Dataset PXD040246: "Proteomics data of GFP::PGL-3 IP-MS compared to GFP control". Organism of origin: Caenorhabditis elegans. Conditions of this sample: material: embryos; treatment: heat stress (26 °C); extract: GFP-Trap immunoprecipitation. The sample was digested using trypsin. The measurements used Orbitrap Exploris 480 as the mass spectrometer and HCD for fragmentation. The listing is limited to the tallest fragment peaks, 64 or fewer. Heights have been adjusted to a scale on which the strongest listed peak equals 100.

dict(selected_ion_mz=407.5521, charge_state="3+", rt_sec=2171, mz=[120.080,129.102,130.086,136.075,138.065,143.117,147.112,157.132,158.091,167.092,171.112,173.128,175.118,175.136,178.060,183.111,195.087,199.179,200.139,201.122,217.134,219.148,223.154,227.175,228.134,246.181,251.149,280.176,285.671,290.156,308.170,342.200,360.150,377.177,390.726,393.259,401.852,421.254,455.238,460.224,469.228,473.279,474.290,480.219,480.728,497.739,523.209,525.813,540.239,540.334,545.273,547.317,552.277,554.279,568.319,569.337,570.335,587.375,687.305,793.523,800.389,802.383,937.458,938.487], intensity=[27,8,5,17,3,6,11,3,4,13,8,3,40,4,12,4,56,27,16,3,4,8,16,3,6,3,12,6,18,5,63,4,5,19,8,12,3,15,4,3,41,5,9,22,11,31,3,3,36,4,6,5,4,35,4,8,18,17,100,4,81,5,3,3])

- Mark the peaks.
  175.118: y1+
377.177: y3+
540.239: y4+
687.305: y5+
800.389: y6+
469.228: y7++
497.739: y8++
554.279: y9++
227.175: b2+
421.254: b4+
158.091: y1-NH3+
360.150: y3-NH3+
523.209: y4-NH3+
460.224: y7-H2O++
545.273: y9-H2O++
199.179: a2+
393.259: a4+
143.117: LG-CO internal
167.092: GH-CO internal
171.112: LG internal
195.087: GH internal
223.154: HL-CO internal
251.149: HL internal
308.170: LGH internal
455.238: GHLF internal
120.080: imm. F
136.075: imm. Y

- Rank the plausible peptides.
  ILGHLFYSDR (99%)

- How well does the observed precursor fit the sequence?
  Calculated m/z 407.5523 implies an error of -0.4 ppm.